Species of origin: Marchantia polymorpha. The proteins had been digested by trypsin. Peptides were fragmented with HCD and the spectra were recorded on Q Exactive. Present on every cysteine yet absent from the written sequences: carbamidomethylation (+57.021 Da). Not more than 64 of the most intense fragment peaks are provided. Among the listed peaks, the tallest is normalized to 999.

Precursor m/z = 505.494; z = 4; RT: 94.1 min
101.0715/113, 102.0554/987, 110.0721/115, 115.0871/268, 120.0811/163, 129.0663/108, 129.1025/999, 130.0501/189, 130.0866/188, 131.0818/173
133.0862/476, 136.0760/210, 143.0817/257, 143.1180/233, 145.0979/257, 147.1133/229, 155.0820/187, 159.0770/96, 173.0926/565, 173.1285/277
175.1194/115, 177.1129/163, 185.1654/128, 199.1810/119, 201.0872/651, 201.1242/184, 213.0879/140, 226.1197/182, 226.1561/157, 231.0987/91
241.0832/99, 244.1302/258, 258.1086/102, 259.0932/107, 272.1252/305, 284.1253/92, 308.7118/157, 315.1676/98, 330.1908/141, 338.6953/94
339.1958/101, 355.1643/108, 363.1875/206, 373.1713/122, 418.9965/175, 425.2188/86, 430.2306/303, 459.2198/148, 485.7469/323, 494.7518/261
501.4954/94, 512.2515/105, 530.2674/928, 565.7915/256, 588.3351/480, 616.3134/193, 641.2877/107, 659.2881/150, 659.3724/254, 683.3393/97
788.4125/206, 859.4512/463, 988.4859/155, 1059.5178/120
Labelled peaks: {"101.0715": "AG-CO internal", "102.0554": "Imm-E", "115.0871": "AA-CO internal", "129.0663": "AG internal", "129.1025": "y1-H2O+", "130.0866": "y1-NH3+", "131.0818": "SA-CO internal", "143.0817": "AA internal", "147.1133": "y1+", "159.0770": "SA internal", "173.0926": "y3-H2O++", "201.0872": "AE internal", "213.0879": "ET-H2O internal", "226.1197": "b2-H2O+", "226.1561": "PK internal", "231.0987": "ET internal", "241.0832": "EE-H2O internal", "244.1302": "b2+", "258.1086": "GAE internal", "259.0932": "EE internal", "272.1252": "AAE internal", "330.1908": "y6++", "363.1875": "y3+", "373.1713": "ETAA internal", "430.2306": "y8++", "459.2198": "b5+", "485.7469": "y9-H2O++", "494.7518": "y9++", "512.2515": "b6-H2O+", "565.7915": "y11++", "588.3351": "y5+", "616.3134": "y12++", "641.2877": "b7-H2O+", "659.2881": "b7+", "659.3724": "y6+", "788.4125": "y7+", "859.4512": "y8+", "988.4859": "y9+", "1059.5178": "y10+"}
Proposed sequence: DKSAGAEETAAEAEAPKSEK
Estimated confidence: firm, 99%
Modified residues: none
Formula: C82H135N23O36
Matched intensity: 67%
Backbone bonds with an ion: 13 of 19
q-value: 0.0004
Precursor neutral mass: 2017.947 Da
Residues the ladder does not order: D1-K2, S3-G5, A6-E7, P16-K17, S18-E19